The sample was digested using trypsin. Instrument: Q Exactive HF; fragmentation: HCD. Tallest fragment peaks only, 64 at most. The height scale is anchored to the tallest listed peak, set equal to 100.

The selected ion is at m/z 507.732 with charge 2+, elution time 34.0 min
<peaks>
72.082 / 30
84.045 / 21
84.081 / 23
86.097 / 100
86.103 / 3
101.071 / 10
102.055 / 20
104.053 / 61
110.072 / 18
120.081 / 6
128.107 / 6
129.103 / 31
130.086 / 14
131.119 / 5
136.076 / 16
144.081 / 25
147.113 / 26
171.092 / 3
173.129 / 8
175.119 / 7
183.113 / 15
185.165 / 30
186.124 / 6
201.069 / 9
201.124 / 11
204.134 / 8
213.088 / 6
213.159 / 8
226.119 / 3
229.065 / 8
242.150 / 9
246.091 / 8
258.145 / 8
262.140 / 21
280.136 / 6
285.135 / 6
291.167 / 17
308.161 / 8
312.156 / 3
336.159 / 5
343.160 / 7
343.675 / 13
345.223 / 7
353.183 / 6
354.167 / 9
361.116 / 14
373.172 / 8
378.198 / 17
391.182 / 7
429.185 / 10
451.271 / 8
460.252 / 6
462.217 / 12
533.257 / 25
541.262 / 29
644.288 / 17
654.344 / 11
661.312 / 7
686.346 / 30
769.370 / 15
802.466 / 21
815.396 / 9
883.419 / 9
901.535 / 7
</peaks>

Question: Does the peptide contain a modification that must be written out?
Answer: No, nothing to report.

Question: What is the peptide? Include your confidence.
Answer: MNDIYSSGK
Confidence: 0.99
Could also be: none found

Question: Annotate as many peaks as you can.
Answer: immonium K-NH3 at 84.081 | immonium L/I at 86.097 | immonium M at 104.053 | y1-H2O at 129.103 | y1-NH3 at 130.086 | immonium Y at 136.076 | y1 at 147.113 | y2-H2O at 186.124 | y2 at 204.134 | b2-NH3 at 229.065 | b2 at 246.091 | y3 at 291.167 | int(NDI) at 343.160 | b3 at 361.116 | y4 at 378.198 | y5 at 541.262 | y6 at 654.344 | y7 at 769.370 | y8 at 883.419

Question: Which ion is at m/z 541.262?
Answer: m/z 541.262 is assigned as y5, that is, the last 5 residues (YSSGK), charge 1+.

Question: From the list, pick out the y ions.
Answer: y1, y2, y3, y4, y5, y6, y7 and y8.

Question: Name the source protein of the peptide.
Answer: Protein clueless (clu, A1ZAB5), residues 1333 to 1341.

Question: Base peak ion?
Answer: m/z 86.097 is labelled immonium L/I, which refers to the immonium ion of leucine or isoleucine.